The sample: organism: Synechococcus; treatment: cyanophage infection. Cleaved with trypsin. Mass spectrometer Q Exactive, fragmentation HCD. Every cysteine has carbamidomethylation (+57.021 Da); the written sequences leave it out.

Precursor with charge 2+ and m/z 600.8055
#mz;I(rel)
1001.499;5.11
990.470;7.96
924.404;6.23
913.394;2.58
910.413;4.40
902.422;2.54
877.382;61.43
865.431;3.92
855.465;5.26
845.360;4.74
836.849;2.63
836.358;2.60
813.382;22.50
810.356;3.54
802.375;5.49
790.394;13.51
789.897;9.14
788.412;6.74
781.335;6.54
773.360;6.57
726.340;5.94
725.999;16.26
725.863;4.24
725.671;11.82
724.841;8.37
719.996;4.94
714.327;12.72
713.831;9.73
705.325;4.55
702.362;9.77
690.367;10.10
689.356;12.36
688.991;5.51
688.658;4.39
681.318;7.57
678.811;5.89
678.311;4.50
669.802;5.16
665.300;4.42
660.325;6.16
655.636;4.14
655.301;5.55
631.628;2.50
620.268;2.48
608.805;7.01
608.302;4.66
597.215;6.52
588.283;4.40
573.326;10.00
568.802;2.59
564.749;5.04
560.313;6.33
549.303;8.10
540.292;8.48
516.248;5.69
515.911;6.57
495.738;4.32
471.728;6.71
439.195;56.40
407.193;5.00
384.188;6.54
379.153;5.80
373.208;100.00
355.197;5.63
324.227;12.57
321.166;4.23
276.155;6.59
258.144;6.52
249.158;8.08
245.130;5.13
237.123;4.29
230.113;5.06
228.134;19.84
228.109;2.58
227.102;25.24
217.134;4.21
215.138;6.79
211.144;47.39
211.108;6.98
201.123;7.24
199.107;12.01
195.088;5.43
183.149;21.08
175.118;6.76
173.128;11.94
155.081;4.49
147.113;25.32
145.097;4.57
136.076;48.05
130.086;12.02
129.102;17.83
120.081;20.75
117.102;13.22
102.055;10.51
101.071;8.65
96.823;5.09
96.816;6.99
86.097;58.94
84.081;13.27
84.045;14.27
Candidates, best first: {"LPIPASM[Oxidation]GGGER": "85%"}
PTMs: oxidation on M7
Formula: C50H85N15O17S
Theoretical neutral mass: 1199.5969 Da
Mass error: -0.3 ppm
Matched intensity: 30%
Bond coverage: 3 of 11
Stretches of unproven order: L1-P2, P4-E11
Annotation: 84.045 = Imm-E-18, 86.097 = Imm-L/I, 102.055 = Imm-E, 175.118 = y1, 183.149 = a2, 211.144 = b2, 324.227 = b3, 407.193 = y9-64^2, 439.195 = y9^2, 495.738 = y10^2, 568.802 = parent-64^2, 813.382 = y9-64, 877.382 = y9, 990.470 = y10